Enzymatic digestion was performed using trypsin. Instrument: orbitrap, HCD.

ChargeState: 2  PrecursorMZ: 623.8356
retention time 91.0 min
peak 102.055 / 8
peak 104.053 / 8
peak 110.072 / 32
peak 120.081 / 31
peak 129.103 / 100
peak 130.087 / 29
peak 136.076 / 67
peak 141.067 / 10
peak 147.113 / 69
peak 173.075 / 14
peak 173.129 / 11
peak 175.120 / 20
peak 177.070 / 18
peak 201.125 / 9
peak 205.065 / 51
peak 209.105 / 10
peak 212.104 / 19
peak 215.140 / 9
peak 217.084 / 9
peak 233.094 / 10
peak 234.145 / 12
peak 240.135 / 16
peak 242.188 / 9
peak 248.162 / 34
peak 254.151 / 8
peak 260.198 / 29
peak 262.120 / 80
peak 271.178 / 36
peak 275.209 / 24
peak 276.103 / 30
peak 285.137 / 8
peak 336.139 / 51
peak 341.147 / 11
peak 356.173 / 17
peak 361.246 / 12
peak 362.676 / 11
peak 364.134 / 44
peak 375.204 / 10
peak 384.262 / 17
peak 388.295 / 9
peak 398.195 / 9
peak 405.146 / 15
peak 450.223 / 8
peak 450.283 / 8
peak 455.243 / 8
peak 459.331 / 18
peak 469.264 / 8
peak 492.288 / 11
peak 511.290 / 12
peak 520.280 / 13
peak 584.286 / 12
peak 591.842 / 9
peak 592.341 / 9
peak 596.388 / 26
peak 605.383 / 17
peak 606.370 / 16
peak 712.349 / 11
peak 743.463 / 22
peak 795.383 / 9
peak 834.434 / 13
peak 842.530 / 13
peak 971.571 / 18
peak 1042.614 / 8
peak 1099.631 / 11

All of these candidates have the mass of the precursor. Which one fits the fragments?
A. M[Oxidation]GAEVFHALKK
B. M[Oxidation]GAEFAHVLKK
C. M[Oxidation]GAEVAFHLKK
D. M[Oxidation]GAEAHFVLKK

A, i.e. M[Oxidation]GAEVFHALKK. Matched ions (b and y): 13 for A, 10 for B, 11 for C and 10 for D.

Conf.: very strong
Peak annotations:
  102.055 imm E
  104.053 imm M
  110.072 imm H
  120.081 imm F
  129.103 y1-H2O
  130.087 y1-NH3
  141.067 b2-CH4SO
  147.113 y1
  177.070 a2
  205.065 b2
  212.104 b3-CH4SO
  275.209 y2
  276.103 b3
  341.147 b4-CH4SO
  356.173 int FHA
  388.295 y3
  405.146 b4
  450.283 int HALK
  455.243 int VFHA
  459.331 y4
  591.842 parent-CH4SO^2
  592.341 parent-CH4SO^2 M+1
  596.388 y5
  743.463 y6
  795.383 b8-CH4SO
  842.530 y7
  971.571 y8
  1042.614 y9
  1099.631 y10